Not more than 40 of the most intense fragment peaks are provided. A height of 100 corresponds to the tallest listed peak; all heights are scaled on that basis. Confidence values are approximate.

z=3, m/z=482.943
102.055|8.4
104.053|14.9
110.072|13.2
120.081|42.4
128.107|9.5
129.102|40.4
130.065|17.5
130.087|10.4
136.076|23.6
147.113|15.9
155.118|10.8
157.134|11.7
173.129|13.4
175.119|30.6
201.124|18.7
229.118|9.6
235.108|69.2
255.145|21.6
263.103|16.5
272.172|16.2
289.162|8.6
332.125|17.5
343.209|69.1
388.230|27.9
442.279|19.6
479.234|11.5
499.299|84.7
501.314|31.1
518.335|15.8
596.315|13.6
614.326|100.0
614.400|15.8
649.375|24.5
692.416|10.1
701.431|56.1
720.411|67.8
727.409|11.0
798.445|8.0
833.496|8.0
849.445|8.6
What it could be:
- KLLYMAIDGVAPR | 99%
Chemical formula: C66H111N17O17S
Bond coverage: 9 of 12
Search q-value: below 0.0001
Source protein: 5'-3' exoribonuclease 2 homolog (Rat1, Q9VM71)
Residues: 97-109
Protein's organism: Drosophila melanogaster
Measured neutral mass: 1445.807 Da
Peak assignments: 175.12 [y1] | 272.17 [y2] | 343.21 [y3] | 442.28 [y4] | 499.30 [y5] | 614.33 [y6] | 727.41 [y7] | 798.45 [y8] | 518.34 [b4] | 649.38 [b5] | 720.41 [b6] | 833.50 [b7] | 255.15 [y2-NH3] | 596.32 [y6-H2O] | 692.42 [a6] | 201.12 [internal ID-CO] | 229.12 [internal ID] | 479.23 [internal LYMA] | 104.05 [imm M] | 136.08 [imm Y]

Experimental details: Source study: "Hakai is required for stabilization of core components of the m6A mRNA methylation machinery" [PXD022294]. This one is from Drosophila melanogaster. Recorded for this sample: strain: S2R+; material: cells; genotype: control knockdown (lacZ dsRNA). Protease for the digest: trypsin. Spectra were acquired by HCD fragmentation; the instrument was Q Exactive Plus.